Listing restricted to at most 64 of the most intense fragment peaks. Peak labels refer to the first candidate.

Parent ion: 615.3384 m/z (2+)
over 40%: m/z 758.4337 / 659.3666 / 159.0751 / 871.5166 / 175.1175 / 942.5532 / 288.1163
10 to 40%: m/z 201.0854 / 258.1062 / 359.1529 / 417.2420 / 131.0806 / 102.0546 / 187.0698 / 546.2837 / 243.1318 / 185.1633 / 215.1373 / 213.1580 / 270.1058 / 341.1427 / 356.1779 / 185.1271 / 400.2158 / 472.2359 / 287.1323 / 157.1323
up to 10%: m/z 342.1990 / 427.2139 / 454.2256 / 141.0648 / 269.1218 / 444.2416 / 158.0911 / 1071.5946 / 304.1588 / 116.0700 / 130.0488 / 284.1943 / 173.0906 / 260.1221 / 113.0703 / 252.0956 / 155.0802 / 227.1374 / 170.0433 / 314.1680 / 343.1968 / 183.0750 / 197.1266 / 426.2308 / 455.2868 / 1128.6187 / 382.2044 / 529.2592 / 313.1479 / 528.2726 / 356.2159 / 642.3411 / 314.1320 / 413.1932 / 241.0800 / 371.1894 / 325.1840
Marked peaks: y1 = 175.1175; y2 = 304.1588; y3 = 417.2420; y4 = 546.2837; y5 = 659.3666; y6 = 758.4337; y7 = 871.5166; y8 = 942.5532; y9 = 1071.5946; y10 = 1128.6187; b2 = 159.0751; b3 = 288.1163; b4 = 359.1529; b5 = 472.2359; y1-17 = 158.0911; y2-17 = 287.1323; y3-17 = 400.2158; y4-18 = 528.2726; y4-17 = 529.2592; y5-17 = 642.3411; b2-18 = 141.0648; b3-18 = 270.1058; b4-18 = 341.1427; b5-18 = 454.2256; a2 = 131.0806; a3 = 260.1221; a5 = 444.2416; internal AL-28 = 157.1323; internal EA-28 = 173.0906; internal EA-18 = 183.0750; internal AL = 185.1271; internal LV-28 = 185.1633; internal GE = 187.0698; internal EA = 201.0854; internal LV = 213.1580; internal IE-28 = 215.1373; internal IE = 243.1318; internal GEA = 258.1062; internal ALV = 284.1943; internal EAL = 314.1680; internal VIE = 342.1990; internal IEL = 356.2159; internal GEAL = 371.1894; E immonium = 102.0546
Candidate sequences: {"TGEALVIELER": "99%"}
Modified residues: none
Formula: C53H92N14O19
Monoisotopic mass: 1228.6663 Da
Mass error: -3.3 ppm
Share of listed intensity explained: 90%
Backbone bonds with an ion: 10 of 10
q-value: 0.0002
Source protein: Small ribosomal subunit protein uS4 (rpsD, Q9KXP5)
Protein positions: 82-92
Species: Streptomyces coelicolor
Observed mass: 1228.662 Da
Order not shown by the fragments: none

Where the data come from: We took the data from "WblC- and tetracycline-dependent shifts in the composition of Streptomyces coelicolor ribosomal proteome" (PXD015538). The sample analysed here came from Streptomyces coelicolor A3(2). YEME cultures treated with 0.25 µg/ml tetracycline for 2 h; 70S ribosomes purified by sucrose gradient, urea denatured, reduced, alkylated, trypsin digested, C18 cleaned; nanoLC C18 100 min gradient, Q Exactive HCD, label-free quantification in MaxQuant. The sample: strain: A3(2); material: 70S ribosome fraction; genotype: wild type; treatment: untreated. Proteolysis was carried out with trypsin. The instrument was Q Exactive, and the fragmentation method was HCD.